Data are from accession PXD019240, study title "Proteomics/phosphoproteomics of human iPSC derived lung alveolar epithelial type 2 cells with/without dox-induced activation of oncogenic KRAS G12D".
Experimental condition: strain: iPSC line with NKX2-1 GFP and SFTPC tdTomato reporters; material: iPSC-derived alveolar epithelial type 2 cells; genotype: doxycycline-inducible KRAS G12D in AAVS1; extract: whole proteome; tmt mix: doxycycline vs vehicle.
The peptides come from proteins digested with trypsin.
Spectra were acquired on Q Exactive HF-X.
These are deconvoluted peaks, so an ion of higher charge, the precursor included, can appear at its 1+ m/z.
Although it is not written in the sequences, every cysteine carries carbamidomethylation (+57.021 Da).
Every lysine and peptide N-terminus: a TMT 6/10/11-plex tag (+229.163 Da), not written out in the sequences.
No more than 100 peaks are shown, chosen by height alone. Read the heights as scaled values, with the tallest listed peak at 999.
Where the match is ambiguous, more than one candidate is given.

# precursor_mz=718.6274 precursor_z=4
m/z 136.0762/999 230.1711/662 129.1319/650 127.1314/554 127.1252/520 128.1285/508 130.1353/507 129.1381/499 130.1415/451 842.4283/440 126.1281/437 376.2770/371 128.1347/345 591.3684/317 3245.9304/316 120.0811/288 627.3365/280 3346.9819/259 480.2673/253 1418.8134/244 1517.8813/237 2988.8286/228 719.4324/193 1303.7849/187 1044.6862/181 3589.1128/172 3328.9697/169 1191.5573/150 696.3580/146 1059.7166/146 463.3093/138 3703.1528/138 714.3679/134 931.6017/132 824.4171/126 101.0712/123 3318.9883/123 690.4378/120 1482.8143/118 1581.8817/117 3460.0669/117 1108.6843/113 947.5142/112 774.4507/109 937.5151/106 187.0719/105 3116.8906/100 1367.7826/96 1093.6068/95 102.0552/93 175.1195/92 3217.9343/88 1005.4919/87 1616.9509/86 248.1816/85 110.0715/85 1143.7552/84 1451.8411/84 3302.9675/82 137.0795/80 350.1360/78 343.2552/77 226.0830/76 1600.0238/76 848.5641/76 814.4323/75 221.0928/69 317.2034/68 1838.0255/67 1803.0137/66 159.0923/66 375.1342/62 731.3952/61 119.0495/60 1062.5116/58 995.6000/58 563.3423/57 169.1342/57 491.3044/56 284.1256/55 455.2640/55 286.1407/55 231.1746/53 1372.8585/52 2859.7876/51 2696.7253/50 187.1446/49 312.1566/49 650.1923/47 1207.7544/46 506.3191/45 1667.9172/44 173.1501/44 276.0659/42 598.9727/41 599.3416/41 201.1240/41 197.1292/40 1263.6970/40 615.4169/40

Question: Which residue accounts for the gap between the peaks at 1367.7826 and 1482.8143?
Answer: The gap equals 115.0317 and corresponds to aspartate (D), which has a residue mass of 115.0269.

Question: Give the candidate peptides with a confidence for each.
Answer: SYFSQYGEVVDCVIM(+15.99)KDK 99%

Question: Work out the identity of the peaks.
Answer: 376.2770 [y1]; 491.3044 [y2]; 848.5641 [y3]; 995.6000 [y4]; 1108.6843 [y5]; 1207.7544 [y6]; 1367.7826 [y7]; 1482.8143 [y8]; 1581.8817 [y9]; 317.2034 [b1]; 480.2673 [b2]; 627.3365 [b3]; 714.3679 [b4]; 842.4283 [b5]; 1005.4919 [b6]; 1062.5116 [b7]; 1191.5573 [b8]; 931.6017 [y4-CH4SO]; 1044.6862 [y5-CH4SO]; 1143.7552 [y6-CH4SO]; 1303.7849 [y7-CH4SO]; 1418.8134 [y8-CH4SO]; 1517.8813 [y9-CH4SO]; 1616.9509 [y10-CH4SO]; 1803.0137 [y12-CH4SO]; 696.3580 [b4-H2O]; 824.4171 [b5-H2O]; 599.3416 [a3]; 814.4323 [a5]; 286.1407 [internal GEV]; 350.1360 [internal YGE]; 375.1342 [internal VDC]; 101.0712 [Imm-Q]; 102.0552 [Imm-E]; 120.0811 [Imm-F]; 136.0762 [Imm-Y]; 230.1711 [whole tag]; 126.1281 [reporter]; 127.1252 [reporter]; 127.1314 [reporter]; 128.1285 [reporter]; 128.1347 [reporter]; 129.1319 [reporter]; 129.1381 [reporter]; 130.1353 [reporter]; 130.1415 [reporter]; 137.0795 [Imm-Y iso1]; 231.1746 [whole tag iso1]

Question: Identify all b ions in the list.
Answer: b1, b2, b3, b4, b5, b6, b7 and b8.

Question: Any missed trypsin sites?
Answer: 1 missed, following K16.